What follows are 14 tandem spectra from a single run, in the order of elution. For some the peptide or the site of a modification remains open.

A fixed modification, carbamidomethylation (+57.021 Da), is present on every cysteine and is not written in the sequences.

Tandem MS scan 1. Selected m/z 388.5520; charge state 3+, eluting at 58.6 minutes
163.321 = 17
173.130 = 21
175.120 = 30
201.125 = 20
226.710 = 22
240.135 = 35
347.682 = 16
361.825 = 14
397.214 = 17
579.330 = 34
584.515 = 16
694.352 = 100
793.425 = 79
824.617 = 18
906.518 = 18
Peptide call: TVVVADFGLSR
Certainty: probable, 90%
Error: -0.4 ppm
Share of listed intensity explained: 48%
Bond coverage: 4 of 10
Measured neutral mass: 1162.634 Da
Fragment matches: a2 173.130; y1 175.120; b2 201.125; y6(2+) 347.682; y5 579.330; y6 694.352

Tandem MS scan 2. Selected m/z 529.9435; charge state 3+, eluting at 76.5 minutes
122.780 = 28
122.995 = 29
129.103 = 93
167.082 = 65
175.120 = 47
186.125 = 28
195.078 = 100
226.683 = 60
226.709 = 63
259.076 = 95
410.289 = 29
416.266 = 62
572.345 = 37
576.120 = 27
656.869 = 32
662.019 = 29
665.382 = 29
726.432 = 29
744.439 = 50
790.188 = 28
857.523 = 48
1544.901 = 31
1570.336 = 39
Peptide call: (-17.03)-QM(+15.99)ADTGKLNTLLQR
Certainty: probable, 90%
Error: +0.0 ppm
Share of listed intensity explained: 49%
Bond coverage: 6 of 13
Measured neutral mass: 1586.809 Da
Fragment matches: y1 175.120; b2-64 195.078; b2 259.076; y3 416.266; y10(2+) 572.345; y12-17(2+) 656.869; y12(2+) 665.382; y6-18 726.432; y6 744.439; y7 857.523

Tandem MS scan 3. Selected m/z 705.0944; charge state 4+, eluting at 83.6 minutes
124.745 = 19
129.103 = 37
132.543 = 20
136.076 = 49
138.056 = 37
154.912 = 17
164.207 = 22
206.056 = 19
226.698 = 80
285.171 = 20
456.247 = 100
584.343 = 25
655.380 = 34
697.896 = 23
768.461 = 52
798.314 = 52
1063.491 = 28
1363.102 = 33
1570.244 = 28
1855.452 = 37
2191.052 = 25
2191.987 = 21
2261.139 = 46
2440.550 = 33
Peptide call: AM(+15.99)DEM(+15.99)NGKEIEGEEIEIVLAKPPDK
Certainty: uncertain, 60%
Lower-ranked matches: other (uncertain, 40%)
Measured neutral mass: 2816.348 Da
Fragment matches: y1-18 129.103; y4 456.247; y5 584.343; y6 655.380; y7 768.461; b14(2+) 798.314

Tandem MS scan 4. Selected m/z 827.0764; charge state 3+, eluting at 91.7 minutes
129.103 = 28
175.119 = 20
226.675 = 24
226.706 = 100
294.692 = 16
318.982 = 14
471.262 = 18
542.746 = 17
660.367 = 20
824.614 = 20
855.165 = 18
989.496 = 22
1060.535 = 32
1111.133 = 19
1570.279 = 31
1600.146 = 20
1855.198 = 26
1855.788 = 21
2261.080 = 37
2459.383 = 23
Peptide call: KNLDVM(+15.99)KEAM(+15.99)VQAEEAAAEITR
Certainty: uncertain, 60%
Lower-ranked matches: other (uncertain, 40%)
Measured neutral mass: 2478.207 Da
Fragment matches: y1 175.119; b4 471.262; y6 660.367; y9 989.496; y10 1060.535

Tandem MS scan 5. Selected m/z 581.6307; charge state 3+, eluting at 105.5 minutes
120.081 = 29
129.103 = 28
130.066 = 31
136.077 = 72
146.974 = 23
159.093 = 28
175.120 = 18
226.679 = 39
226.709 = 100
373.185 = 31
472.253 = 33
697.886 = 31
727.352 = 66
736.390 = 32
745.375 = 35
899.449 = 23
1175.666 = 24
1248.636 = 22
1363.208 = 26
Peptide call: RTDVWSVYIDM(+15.99)TIK
Certainty: probable, 90%
Error: -0.4 ppm
Share of listed intensity explained: 50%
Bond coverage: 5 of 13
Measured neutral mass: 1741.870 Da
Fragment matches: y1-18 129.103; immonium Y 136.077; immonium W 159.093; b3 373.185; b4 472.253; b6-18 727.352; y6 736.390; b6 745.375; y7 899.449

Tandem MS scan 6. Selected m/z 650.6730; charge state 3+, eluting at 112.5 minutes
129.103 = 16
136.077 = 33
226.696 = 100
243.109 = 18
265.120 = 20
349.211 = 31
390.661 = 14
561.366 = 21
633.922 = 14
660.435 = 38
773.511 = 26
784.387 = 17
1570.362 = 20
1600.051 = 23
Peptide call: YEDGIEVNQEIVVITTK
Certainty: probable, 90%
Error: -1.1 ppm
Share of listed intensity explained: 52%
Bond coverage: 4 of 16
Measured neutral mass: 1948.997 Da
Fragment matches: y1-18 129.103; immonium Y 136.077; int(NQ) 243.109; a2 265.120; y3 349.211; y5 561.366; y6 660.435; y7 773.511

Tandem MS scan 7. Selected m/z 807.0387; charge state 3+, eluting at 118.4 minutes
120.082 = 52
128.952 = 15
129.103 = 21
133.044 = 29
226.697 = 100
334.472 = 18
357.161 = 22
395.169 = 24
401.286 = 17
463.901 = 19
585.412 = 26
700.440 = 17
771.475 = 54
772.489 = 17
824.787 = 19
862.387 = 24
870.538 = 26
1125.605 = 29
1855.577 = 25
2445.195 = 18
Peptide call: DAAHPSEATFSCDCVADALILR
Certainty: probable, 90%
Error: -0.1 ppm
Share of listed intensity explained: 43%
Bond coverage: 6 of 21
Measured neutral mass: 2418.094 Da
Fragment matches: immonium F 120.082; immonium C(cam) 133.044; b4 395.169; y3 401.286; y5 585.412; y6 700.440; y7 771.475; y8 870.538

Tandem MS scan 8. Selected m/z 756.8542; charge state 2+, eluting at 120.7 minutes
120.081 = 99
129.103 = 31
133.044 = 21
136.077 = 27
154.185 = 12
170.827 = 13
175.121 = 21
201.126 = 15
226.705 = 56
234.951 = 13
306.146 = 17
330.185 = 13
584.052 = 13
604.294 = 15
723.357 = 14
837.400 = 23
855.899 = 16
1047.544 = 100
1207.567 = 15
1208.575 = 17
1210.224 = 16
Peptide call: TGFCPLNSFQWR
Certainty: probable, 90%
Error: -2.7 ppm
Share of listed intensity explained: 60%
Bond coverage: 5 of 11
Measured neutral mass: 1511.694 Da
Fragment matches: immonium F 120.081; immonium C(cam) 133.044; y1 175.121; b3 306.146; y9(2+) 604.294; y5 723.357; y6 837.400; y8 1047.544; y9 1207.567; y9 isotope 1208.575

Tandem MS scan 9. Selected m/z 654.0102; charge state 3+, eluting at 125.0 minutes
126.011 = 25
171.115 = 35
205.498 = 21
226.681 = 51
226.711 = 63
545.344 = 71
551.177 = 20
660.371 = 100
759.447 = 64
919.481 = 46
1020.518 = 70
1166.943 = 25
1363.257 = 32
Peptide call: GLAQADGTLITCVDSGILR
Certainty: probable, 90%
Error: -0.4 ppm
Share of listed intensity explained: 62%
Bond coverage: 6 of 18
Measured neutral mass: 1959.009 Da
Fragment matches: b2 171.115; y5 545.344; y6 660.371; y7 759.447; y8 919.481; y9 1020.518

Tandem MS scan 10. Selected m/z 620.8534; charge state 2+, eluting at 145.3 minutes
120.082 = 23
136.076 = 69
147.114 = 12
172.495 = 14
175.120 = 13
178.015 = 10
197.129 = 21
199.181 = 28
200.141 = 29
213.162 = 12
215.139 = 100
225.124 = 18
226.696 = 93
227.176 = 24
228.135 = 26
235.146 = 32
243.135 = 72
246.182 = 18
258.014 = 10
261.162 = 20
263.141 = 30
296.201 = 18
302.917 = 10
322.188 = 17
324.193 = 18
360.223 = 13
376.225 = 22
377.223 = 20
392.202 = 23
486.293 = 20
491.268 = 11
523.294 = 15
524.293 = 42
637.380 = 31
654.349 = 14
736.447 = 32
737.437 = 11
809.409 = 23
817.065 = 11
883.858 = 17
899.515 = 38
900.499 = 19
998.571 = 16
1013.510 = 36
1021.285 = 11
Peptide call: ELVYVLFMVK
Certainty: secure, 99%
Error: -1.2 ppm
Share of listed intensity explained: 58%
Bond coverage: 8 of 9
Measured neutral mass: 1239.692 Da
Fragment matches: immonium F 120.082; immonium Y 136.076; y1 147.114; int(LV) 213.162; a2 215.139; b2-18 225.124; int(VY-28) 235.146; b2 243.135; y2 246.182; int(LF) 261.162; int(VY) 263.141; b3-18 324.193; int(LVY) 376.225; y3 377.223; int(LFM) 392.202; int(VLFM) 491.268; int(YVLF) 523.294; y4 524.293; y5 637.380; y6 736.447; y7 899.515; y8 998.571

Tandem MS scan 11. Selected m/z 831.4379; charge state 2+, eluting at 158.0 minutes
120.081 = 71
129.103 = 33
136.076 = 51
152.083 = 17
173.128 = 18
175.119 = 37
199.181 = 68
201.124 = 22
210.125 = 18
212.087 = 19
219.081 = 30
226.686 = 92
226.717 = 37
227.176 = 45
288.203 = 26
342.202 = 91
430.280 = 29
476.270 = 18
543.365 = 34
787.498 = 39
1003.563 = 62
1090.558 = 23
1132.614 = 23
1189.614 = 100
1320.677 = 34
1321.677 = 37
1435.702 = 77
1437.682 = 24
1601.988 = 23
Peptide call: LLDMGETDLMLAALR
Certainty: probable, 90%
Error: +5.1 ppm
Share of listed intensity explained: 59%
Bond coverage: 10 of 14
Measured neutral mass: 1660.861 Da
Fragment matches: y1 175.119; a2 199.181; b2 227.176; y2 288.203; b3 342.202; y4 430.280; y5 543.365; y7 787.498; y9 1003.563; y10 1132.614; y11 1189.614; y12 1320.677; y12 isotope 1321.677; y13 1435.702

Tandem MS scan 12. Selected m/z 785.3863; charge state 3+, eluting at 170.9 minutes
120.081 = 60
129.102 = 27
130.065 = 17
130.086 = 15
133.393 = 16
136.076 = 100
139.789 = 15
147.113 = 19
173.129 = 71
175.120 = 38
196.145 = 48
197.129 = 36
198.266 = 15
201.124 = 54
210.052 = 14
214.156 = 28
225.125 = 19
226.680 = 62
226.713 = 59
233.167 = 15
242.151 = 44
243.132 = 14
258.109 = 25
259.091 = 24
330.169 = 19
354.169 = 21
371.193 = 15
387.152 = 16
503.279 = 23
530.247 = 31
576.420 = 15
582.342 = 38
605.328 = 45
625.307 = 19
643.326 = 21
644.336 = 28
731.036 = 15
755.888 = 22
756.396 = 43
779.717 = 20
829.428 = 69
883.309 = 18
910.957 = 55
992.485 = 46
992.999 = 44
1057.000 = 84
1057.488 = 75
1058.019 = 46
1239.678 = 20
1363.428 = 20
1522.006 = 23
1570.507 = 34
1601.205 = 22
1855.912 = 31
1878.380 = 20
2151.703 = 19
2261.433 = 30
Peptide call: QIEYYFSVDNLERDFFLR
Certainty: probable, 90%
Error: -0.4 ppm
Share of listed intensity explained: 37%
Bond coverage: 8 of 17
Measured neutral mass: 2353.137 Da
Fragment matches: immonium F 120.081; immonium Y 136.076; y1 175.120; a2 214.156; b2-17 225.125; b2 242.151; b3-17 354.169; b3 371.193; y4 582.342; y9(2+) 605.328; y12(2+) 755.888; parent-17(3+) 779.717; y13(2+) 829.428; y14(2+) 910.957; y15(2+) 992.485; y16(2+) 1057.000

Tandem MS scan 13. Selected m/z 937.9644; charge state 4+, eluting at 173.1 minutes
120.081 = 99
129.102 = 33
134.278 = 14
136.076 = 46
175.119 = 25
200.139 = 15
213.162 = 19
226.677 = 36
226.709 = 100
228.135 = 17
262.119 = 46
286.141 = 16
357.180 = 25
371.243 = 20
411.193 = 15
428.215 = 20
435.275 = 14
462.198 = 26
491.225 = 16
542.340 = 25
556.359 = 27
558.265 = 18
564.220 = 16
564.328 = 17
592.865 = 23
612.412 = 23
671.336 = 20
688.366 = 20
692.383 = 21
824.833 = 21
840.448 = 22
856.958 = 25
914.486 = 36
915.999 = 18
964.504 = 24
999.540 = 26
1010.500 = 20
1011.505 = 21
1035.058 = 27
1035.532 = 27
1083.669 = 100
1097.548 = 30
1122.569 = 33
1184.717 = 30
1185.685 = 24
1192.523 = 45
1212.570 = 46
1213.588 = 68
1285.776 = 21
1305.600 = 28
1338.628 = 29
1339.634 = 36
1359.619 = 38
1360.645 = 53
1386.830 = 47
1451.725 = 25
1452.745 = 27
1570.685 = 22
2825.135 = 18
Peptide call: INEAFIEM(+15.99)ATTEDAQAAVDYYTTTPALVFGKPVR
Certainty: probable, 90%
Error: -1.5 ppm
Share of listed intensity explained: 44%
Bond coverage: 15 of 33
Measured neutral mass: 3747.828 Da
Fragment matches: immonium F 120.081; immonium Y 136.076; y1 175.119; a2 200.139; int(LV) 213.162; b2 228.135; int(AVD) 286.141; b3 357.180; y3 371.243; b4-17 411.193; b4 428.215; int(NEAF) 462.198; y10(2+) 542.340; y5 556.359; b5-17 558.265; y11(2+) 592.865; b6-17 671.336; b6 688.366; y15(2+) 856.958; y16(2+) 914.486; y18(2+) 999.540; y19(2+) 1035.058; y10 1083.669; y11 1184.717; y12 1285.776; y13 1386.830

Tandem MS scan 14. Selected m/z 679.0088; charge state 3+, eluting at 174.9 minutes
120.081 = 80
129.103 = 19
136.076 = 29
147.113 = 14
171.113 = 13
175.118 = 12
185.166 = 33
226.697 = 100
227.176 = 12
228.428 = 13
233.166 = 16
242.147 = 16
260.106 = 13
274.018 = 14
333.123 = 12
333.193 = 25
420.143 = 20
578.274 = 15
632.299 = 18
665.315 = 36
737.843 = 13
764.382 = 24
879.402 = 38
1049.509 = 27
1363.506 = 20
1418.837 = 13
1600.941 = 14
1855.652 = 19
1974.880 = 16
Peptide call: LVMQCILQGLDVSNMWK
Certainty: secure, 99%
Error: -2.7 ppm
Share of listed intensity explained: 37%
Bond coverage: 8 of 16
Measured neutral mass: 2034.005 Da
Fragment matches: y1-18 129.103; y1 147.113; a2 185.166; int(SNM) 333.123; y2 333.193; y4 578.274; b5 632.299; y5 665.315; y6 764.382; y7 879.402; y9 1049.509

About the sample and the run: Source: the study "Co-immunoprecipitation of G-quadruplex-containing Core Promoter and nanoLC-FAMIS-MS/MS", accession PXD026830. The biological material was derived from Homo sapiens. Sample conditions: strain: HEK293T; material: nuclear extract; extract: pull-down with biotinylated G4-containing core promoter DNA; treatment: TMPyP4; dose: 20 µM. Digestion protease: trypsin. Which instrument and fragmentation? Orbitrap Exploris 480 and HCD.